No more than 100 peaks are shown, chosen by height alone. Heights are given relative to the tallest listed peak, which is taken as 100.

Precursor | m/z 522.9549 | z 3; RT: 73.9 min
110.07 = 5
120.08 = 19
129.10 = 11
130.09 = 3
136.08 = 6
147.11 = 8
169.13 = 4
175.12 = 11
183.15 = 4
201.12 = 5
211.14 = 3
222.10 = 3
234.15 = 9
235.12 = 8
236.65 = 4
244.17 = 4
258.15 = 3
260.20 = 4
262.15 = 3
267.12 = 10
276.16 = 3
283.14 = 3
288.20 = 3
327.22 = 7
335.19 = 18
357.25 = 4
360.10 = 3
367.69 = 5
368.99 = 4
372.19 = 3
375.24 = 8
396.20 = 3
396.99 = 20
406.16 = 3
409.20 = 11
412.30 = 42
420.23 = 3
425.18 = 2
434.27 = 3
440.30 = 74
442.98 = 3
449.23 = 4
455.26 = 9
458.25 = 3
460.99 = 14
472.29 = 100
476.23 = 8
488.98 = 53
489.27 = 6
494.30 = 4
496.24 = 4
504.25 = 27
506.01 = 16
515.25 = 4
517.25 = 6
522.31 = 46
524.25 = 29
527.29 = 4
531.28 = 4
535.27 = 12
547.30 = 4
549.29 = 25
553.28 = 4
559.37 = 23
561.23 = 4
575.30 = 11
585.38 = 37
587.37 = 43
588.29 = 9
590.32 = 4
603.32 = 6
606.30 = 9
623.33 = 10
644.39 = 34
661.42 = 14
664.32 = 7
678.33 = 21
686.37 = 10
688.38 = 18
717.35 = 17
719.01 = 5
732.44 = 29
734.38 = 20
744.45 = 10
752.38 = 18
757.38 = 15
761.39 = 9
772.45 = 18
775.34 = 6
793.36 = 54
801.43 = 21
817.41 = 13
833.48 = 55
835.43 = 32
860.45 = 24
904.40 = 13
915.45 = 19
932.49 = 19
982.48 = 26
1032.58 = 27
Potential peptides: {"DGKPHAQTFLPLSR": "99%"}
Formula: C70H111N21O20
Mass error: +7.3 ppm
Cleavages seen: 9 of 13
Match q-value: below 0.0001
Ion assignments: y4 472.29, y7 833.48, y5 585.38, y6 732.44, y9 1032.58, b9 982.48, imm F 120.08, b7-NH3 717.35, b8-H2O 817.41, b5 535.27, y1 175.12, b8-H2O++ 409.20, y4-NH3 455.26, b6-H2O 588.29, b6 606.30, y3 375.24, b5-H2O 517.25, b7++ 367.69, imm H 110.07, y4++ 236.65, b3-H2O 283.14, y2 262.15
Probably mixed in: RIGIFGQDEDVTSK, charge 3, m/z 522.27; its peaks: y1 147.11, y2 234.15, b3 327.22, y3 335.19, y4 434.27, b4 440.30, y5 549.29, b5 587.37, b6 644.39, b7 772.45, y7 793.36

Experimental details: Species listed for the study: Homo sapiens and Toxoplasma gondii RH. The study tests whether the transcription factors AP2XII-1 and AP2XI-2 repress merozoite genes in Toxoplasma tachyzoites. Human fibroblasts were infected with an RH strain in which both factors carry auxin-inducible degrons. The cells were treated with indole-3-acetic acid for 24, 32 or 48 h or mock-treated, and whole-proteome changes were measured in three biological replicates per condition. The sample: strain: RH AP2XII-1 mAID / AP2XI-2 mAID; material: infected human foreskin fibroblast cells; genotype: AP2XII-1 and AP2XI-2 conditional double knockdown (auxin-inducible degron); treatment: indole-3-acetic acid (AP2 depletion); time: 48 h; medium: DMEM with 10% fetal bovine serum. Peptides were generated by digestion with trypsin. Acquisition instrument: Q Exactive HF.